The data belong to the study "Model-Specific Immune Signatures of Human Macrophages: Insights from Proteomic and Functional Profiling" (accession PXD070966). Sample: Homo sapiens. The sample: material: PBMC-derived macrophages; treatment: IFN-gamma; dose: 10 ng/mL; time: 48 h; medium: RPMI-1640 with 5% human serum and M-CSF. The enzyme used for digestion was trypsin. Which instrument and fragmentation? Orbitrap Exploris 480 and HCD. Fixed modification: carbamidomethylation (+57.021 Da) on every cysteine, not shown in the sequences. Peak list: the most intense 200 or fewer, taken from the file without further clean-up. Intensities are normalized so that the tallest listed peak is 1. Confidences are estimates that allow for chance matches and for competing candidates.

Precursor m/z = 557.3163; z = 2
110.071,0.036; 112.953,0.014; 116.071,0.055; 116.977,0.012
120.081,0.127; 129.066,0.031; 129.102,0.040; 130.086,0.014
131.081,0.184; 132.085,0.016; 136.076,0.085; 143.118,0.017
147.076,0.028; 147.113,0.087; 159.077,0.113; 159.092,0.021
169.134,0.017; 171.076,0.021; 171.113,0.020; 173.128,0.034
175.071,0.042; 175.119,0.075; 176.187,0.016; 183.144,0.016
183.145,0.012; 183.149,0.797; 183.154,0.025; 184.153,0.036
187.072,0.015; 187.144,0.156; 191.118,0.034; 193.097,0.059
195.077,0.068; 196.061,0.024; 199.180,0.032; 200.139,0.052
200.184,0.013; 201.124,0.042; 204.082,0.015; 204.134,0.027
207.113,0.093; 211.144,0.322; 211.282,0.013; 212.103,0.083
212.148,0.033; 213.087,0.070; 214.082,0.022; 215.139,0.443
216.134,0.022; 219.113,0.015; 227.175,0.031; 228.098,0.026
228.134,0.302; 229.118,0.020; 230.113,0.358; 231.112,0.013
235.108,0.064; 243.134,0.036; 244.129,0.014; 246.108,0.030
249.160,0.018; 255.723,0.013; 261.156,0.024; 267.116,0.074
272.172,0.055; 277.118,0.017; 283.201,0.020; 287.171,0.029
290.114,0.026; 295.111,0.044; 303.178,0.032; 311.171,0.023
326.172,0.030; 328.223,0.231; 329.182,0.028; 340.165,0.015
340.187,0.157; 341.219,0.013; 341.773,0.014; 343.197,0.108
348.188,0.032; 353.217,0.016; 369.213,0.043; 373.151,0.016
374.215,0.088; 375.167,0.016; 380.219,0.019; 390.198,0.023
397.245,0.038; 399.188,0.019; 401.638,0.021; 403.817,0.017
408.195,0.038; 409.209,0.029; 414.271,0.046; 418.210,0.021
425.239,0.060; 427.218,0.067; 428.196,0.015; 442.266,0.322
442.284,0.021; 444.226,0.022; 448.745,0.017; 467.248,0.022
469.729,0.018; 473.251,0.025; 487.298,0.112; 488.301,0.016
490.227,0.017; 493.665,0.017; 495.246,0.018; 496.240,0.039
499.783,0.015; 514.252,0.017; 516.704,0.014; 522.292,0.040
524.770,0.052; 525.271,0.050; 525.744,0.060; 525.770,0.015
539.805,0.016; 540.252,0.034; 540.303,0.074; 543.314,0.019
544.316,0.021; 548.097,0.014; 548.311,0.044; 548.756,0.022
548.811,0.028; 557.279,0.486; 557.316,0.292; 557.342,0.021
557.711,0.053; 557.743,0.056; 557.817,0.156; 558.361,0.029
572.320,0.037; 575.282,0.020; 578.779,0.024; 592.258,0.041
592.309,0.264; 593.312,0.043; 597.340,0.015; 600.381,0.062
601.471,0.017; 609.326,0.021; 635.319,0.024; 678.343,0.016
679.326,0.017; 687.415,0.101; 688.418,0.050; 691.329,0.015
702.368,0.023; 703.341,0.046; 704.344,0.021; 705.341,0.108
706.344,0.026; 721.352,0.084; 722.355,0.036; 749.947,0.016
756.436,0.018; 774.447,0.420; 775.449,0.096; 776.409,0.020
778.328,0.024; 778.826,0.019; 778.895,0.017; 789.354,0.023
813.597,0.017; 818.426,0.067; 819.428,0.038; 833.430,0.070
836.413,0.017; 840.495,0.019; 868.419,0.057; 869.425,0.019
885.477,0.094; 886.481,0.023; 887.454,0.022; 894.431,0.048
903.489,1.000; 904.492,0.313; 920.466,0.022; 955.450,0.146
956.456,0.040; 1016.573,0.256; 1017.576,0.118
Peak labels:
  175.119 y1
  303.178 y2
  374.215 y3
  487.298 y4
  600.381 y5
  687.415 y6
  774.447 y7
  903.489 y8
  1016.573 y9
  211.144 b2
  340.187 b3
  427.218 b4
  514.252 b5
  756.436 y7-H2O
  885.477 y8-H2O
  499.783 y9-H2O++
  409.209 b4-H2O
  496.240 b5-H2O
  609.326 b6-H2O
  183.149 a2
  548.311 precursor-H2O++
  557.316 precursor++
  184.153 a2 iso1
  212.148 b2 iso1
  488.301 y4 iso1
  548.811 precursor-H2O++ iso1
  688.418 y6 iso1
  775.449 y7 iso1
  886.481 y8-H2O iso1
  904.492 y8 iso1
  1017.576 y9 iso1
ID: PIESSILAQR, probability 0.99
Chemical formula: C48H84N14O16
Precursor error: -0.8 ppm
Matched intensity: 38%
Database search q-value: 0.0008
Species: Homo sapiens
Order taken from the database: none